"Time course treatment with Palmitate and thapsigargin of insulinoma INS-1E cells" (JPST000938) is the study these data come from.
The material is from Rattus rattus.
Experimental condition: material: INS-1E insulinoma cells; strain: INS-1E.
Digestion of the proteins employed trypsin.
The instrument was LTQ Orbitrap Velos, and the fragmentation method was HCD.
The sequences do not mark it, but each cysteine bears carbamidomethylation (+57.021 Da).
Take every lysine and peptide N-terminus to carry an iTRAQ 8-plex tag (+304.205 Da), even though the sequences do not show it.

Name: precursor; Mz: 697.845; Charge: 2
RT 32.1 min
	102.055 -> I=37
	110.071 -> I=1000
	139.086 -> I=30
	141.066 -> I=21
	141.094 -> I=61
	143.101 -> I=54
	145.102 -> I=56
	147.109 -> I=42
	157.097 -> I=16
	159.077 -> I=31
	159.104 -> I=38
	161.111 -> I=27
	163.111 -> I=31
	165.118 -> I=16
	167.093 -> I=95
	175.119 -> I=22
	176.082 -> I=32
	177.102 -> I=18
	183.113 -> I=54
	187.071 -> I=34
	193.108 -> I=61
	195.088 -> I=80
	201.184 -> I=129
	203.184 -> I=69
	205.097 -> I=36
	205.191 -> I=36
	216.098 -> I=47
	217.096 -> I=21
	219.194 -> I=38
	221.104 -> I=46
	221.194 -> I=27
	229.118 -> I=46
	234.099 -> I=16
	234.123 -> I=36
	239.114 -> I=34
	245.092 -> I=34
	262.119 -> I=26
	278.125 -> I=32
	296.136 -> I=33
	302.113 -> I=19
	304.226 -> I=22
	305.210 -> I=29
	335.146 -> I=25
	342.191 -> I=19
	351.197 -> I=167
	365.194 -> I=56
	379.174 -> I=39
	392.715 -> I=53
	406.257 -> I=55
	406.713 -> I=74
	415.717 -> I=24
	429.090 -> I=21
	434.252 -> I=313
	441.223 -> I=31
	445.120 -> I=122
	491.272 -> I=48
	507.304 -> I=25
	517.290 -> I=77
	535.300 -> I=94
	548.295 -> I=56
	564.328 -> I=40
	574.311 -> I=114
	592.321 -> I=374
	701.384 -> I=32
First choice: ETGHTNFGEV
Reliability: highly likely, 90%
Matched intensity: 64%
Backbone bonds with an ion: 4 of 9
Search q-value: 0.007
Residues whose order the peaks leave open: H4-T5, N6-V10
Fragment assignments:
m/z 102.055: imm E
m/z 110.071: imm H
m/z 141.066: internal TG-H2O
m/z 159.077: internal TG
m/z 167.093: internal GH-CO
m/z 177.102: internal FG-CO
m/z 187.071: internal GE
m/z 195.088: internal GH
m/z 205.097: internal FG
m/z 216.098: internal TN
m/z 221.104: internal HT-H2O
m/z 229.118: y2-H2O
m/z 234.123: internal NF-CO
m/z 239.114: internal HT
m/z 262.119: internal NF
m/z 278.125: internal TGH-H2O
m/z 296.136: internal TGH
m/z 305.210: intact tag
m/z 406.257: a1
m/z 406.713: b5-H2O(2+)
m/z 415.717: b5(2+)
m/z 434.252: b1
m/z 507.304: a2
m/z 517.290: b2-H2O
m/z 535.300: b2
m/z 564.328: a3
m/z 574.311: b3-H2O
m/z 592.321: b3